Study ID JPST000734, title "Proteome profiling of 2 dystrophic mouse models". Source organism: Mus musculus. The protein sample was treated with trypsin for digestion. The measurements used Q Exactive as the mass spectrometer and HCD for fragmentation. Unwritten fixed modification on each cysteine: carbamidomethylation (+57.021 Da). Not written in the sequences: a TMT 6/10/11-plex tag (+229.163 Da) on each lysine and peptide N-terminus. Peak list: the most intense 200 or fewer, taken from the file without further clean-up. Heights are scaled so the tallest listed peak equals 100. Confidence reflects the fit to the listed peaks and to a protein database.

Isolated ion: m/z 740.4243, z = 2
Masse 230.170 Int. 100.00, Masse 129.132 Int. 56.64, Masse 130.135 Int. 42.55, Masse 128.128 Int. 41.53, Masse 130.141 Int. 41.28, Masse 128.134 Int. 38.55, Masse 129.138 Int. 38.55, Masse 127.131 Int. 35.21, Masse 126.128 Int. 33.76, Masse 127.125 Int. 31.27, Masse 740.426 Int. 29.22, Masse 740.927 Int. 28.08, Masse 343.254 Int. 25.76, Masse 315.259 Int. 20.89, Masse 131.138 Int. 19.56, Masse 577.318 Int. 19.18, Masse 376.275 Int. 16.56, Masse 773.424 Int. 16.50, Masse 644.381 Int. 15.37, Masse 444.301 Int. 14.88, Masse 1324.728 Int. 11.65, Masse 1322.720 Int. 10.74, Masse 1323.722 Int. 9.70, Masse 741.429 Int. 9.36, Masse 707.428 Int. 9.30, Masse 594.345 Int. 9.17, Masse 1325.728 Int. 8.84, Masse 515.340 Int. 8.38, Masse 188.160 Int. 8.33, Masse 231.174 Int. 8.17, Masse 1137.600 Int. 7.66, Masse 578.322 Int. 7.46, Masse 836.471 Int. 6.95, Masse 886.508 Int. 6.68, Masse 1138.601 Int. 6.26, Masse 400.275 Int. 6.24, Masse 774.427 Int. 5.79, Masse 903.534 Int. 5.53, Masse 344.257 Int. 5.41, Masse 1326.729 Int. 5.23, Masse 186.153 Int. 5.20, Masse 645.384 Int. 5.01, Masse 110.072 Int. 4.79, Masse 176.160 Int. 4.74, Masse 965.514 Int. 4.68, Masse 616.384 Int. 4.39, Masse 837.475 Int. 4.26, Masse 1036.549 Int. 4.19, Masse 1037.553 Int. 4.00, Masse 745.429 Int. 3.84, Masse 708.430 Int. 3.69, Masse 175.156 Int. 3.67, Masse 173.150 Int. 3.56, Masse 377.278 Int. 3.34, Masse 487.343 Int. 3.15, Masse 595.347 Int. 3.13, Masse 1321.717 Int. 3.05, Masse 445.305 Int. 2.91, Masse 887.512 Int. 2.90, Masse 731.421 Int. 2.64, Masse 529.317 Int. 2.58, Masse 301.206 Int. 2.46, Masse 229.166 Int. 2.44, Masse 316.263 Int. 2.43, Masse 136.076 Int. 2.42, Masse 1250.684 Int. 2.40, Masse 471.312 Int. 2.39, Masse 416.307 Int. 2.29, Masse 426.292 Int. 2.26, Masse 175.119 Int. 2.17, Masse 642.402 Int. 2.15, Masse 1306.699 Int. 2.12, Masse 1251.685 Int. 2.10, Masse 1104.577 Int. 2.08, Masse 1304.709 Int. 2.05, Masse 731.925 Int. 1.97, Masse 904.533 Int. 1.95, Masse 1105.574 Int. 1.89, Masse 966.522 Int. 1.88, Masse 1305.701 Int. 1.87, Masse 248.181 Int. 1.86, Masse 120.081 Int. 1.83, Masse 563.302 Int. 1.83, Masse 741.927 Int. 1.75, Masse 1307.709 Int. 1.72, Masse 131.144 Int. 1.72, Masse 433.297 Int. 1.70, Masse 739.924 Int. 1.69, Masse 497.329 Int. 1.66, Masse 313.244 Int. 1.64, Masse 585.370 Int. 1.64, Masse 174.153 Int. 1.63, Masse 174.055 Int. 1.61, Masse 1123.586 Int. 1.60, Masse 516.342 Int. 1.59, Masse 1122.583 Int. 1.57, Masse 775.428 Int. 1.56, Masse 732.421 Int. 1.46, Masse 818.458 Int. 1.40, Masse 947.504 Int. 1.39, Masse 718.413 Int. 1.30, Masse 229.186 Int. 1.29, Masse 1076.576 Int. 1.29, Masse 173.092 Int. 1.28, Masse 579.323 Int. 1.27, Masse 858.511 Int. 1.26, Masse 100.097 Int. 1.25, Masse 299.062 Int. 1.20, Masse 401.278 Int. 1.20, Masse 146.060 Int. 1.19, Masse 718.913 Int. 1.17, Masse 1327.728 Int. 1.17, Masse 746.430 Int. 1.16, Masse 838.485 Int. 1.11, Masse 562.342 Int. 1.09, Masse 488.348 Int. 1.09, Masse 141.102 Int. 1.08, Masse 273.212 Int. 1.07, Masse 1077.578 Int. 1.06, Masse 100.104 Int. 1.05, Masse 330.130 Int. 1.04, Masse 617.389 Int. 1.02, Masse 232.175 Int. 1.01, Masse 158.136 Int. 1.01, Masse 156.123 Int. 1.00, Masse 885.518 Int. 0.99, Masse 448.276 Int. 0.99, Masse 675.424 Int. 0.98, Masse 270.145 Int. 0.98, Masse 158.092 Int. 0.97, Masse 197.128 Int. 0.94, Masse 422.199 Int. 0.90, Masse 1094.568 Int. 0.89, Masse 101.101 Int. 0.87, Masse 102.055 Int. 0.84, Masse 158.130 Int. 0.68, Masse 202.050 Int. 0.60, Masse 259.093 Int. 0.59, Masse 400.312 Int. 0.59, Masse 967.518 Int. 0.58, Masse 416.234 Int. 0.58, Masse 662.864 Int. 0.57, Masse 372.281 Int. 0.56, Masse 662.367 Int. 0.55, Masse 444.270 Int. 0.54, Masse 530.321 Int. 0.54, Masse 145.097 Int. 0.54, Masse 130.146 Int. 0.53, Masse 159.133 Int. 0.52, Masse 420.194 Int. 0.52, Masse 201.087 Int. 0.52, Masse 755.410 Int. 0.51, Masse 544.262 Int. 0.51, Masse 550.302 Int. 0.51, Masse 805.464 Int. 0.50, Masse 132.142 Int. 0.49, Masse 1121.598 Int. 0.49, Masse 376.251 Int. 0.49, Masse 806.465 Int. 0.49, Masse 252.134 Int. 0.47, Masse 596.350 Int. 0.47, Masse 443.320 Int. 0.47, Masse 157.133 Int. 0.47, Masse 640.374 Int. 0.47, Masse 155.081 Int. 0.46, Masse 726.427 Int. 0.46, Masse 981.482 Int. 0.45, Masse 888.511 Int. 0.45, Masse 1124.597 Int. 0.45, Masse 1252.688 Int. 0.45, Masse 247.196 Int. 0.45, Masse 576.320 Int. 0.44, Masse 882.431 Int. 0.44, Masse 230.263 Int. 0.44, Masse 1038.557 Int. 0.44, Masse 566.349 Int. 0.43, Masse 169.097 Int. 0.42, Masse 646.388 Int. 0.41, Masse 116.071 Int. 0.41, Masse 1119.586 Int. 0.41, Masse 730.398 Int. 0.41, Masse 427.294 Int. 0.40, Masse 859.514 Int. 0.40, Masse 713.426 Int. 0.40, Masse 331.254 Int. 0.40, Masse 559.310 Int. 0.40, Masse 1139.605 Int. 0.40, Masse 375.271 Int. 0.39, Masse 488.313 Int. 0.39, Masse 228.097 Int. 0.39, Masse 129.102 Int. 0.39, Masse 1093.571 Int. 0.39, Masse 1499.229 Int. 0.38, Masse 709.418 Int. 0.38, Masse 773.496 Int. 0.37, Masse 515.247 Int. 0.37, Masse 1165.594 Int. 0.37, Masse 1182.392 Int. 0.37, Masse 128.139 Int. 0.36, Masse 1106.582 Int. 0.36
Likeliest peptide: LTAEELW(diox)K (90%)
Chemical formula: C62[13C]8H112N12[15N]2O20 | Monoisotopic mass: 1478.8386 Da | Precursor mass error: -3.1 ppm | Bond coverage: 7 of 7 | Precursor neutral mass: 1478.834 Da
Peak annotations: cleaved tag 230.17; reporter ion 129.13; reporter ion 130.14; reporter ion 128.13; reporter ion 130.14; reporter ion 128.13; reporter ion 129.14; reporter ion 127.13; reporter ion 126.13; reporter ion 127.13; parent^2 740.43; parent^2 isotope 740.93; b1 343.25; a1 315.26; reporter ion 131.14; y2-NH3 577.32; y1 376.28; b5 773.42; b4 644.38; b2 444.30; parent^2 2nd isotope 741.43; y3 707.43; y2 594.35; b3 515.34; cleaved tag isotope 231.17; y7 1137.60; y2-NH3 isotope 578.32; y4 836.47; b6 886.51; y7 isotope 1138.60; b5 isotope 774.43; b1 isotope 344.26; b4 isotope 645.38; y5 965.51; a4 616.38; y4 isotope 837.48; y6 1036.55; y6 isotope 1037.55; a5 745.43; y3 isotope 708.43; y1 isotope 377.28; a3 487.34; y2 isotope 595.35; b2 isotope 445.31; b6 isotope 887.51; parent-H2O^2 731.42; a1 isotope 316.26; a2 416.31; b2-H2O 426.29; b7 1104.58; parent-H2O^2 isotope 731.93; b7 isotope 1105.57; y5 isotope 966.52; parent^2 3rd isotope 741.93; reporter ion 131.14; b3-H2O 497.33; b3 isotope 516.34; b5 2nd isotope 775.43; parent-H2O^2 2nd isotope 732.42; y4-H2O 818.46; y5-H2O 947.50; a7 1076.58; internal TA 173.09; y2-NH3 2nd isotope 579.32; a6 858.51; a5 isotope 746.43; y4 2nd isotope 838.49; a3 isotope 488.35; a7 isotope 1077.58; internal AEE 330.13; a4 isotope 617.39; cleaved tag 2nd isotope 232.18; imm(E) 102.06; internal EE 259.09; y5 2nd isotope 967.52; internal TA-CO 145.10; reporter ion 130.15; internal AE 201.09; b5-H2O 755.41; reporter ion isotope 132.14; y2 2nd isotope 596.35; internal TA-H2O 155.08; b6 2nd isotope 888.51; y6 2nd isotope 1038.56; b4 2nd isotope 646.39; y7-H2O 1119.59; b2-H2O isotope 427.29; a6 isotope 859.51; y7 2nd isotope 1139.61; reporter ion 128.14; b7 2nd isotope 1106.58